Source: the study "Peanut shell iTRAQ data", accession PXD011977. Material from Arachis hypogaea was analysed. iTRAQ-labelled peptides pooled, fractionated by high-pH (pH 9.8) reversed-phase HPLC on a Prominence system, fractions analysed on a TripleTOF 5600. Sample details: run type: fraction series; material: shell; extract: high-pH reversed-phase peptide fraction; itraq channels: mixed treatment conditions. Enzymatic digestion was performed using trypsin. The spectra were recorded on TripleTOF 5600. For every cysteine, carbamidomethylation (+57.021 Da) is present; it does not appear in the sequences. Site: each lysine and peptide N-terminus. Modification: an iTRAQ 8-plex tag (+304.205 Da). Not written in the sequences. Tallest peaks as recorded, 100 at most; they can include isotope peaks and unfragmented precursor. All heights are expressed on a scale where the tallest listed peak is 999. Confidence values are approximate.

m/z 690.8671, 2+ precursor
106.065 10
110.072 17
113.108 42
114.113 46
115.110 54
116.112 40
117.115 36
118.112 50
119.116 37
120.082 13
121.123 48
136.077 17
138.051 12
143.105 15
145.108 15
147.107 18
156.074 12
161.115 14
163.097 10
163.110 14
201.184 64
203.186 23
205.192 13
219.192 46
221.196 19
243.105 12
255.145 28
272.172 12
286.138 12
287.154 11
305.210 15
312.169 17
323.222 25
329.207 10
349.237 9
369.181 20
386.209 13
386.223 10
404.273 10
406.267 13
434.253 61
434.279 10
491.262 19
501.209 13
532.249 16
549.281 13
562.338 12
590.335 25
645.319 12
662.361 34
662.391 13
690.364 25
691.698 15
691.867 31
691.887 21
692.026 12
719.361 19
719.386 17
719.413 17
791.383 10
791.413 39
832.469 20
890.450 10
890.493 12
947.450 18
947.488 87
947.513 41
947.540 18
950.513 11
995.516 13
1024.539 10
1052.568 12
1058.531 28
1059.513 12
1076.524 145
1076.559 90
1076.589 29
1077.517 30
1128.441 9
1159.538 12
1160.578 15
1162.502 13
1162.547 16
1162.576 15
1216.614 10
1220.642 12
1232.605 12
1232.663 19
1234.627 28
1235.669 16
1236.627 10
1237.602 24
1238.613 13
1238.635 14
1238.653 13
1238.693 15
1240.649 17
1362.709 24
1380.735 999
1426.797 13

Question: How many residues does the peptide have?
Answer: Residues: 10.

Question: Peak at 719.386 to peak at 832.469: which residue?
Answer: Here the gap is 113.083, a match for leucine or isoleucine (L/I) with its residue mass of 113.084.

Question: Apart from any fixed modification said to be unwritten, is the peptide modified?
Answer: The answer is no.

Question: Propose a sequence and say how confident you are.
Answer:
1. EGVELYGGPR [very high]

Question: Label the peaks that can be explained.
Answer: 1380.74: precursor, 947.49: y(9), 434.25: b(1), 115.11: tag reporter, 118.11: tag reporter, 121.12: tag reporter, 114.11: tag reporter, 113.11: tag reporter, 116.11: tag reporter, 791.41: y(7), 119.12: tag reporter, 117.12: tag reporter, 662.36: y(6), 255.15: y(2)-NH3, 590.34: b(3), 369.18: y(4)-NH3, 832.47: b(5), 136.08: immonium Y, 312.17: y(3)-NH3, 719.39: b(4), 532.25: y(5)-NH3, 305.21: tag ion, 406.27: a(1), 995.52: b(6), 386.21: y(4), 549.28: y(5), 562.34: a(3), 1052.57: b(7), 272.17: y(2)